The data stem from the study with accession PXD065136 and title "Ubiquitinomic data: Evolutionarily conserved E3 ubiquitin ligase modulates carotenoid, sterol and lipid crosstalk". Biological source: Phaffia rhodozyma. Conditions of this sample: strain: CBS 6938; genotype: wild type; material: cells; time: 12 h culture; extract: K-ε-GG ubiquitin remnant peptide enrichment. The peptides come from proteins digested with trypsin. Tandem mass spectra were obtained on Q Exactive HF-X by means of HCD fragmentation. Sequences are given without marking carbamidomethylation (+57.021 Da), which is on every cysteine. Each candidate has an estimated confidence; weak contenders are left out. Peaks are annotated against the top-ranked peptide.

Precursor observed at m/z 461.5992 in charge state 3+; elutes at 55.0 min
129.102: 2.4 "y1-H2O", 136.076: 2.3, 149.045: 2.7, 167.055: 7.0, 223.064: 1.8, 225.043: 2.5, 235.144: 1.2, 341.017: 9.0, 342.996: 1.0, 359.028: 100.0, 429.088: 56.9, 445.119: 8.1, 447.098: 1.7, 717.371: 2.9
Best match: CKEIGITALHIK [0.60]; else something unlisted [0.40]
Observed mass: 1381.776 Da